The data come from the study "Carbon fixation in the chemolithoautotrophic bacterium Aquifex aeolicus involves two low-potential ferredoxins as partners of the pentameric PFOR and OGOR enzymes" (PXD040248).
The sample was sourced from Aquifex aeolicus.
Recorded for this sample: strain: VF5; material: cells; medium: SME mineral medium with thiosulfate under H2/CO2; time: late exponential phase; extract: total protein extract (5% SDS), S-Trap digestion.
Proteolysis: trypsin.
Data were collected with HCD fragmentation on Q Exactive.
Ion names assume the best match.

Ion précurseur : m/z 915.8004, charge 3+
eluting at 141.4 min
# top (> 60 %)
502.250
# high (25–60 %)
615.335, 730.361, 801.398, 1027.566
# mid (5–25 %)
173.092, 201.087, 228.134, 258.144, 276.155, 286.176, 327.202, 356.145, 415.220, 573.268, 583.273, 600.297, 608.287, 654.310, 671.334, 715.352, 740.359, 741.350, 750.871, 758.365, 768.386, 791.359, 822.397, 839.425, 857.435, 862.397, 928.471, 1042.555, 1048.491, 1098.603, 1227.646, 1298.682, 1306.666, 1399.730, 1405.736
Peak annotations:
502.250  y4
801.398  y7
615.335  y5
730.361  y6
1027.566  y9
1098.603  y10
1227.646  y11
1298.682  y12
839.425  b9-H2O
1399.730  y13
173.092  b2
600.297  b6
276.155  y2
228.134  internal-VAG
671.334  b7
654.310  b7-NH3
928.471  b10
583.273  b6-NH3
857.435  b9
356.145  internal-PEE
415.220  b4
286.176  b3
258.144  y2-H2O
201.087  internal-AE
758.365  b8
740.359  b8-H2O
Putative peptide: TAIENAASVAGTM[+15.9949]LTAEALIADLPEEK (prob. 99%)
Calculated monoisotopic mass: 2744.3790 Da
Precursor error: +0.1 ppm
Backbone bonds with an ion: 18 of 26
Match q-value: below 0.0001
Source protein: Chaperonin GroEL (groEL, O67943)
Position in protein: 506-532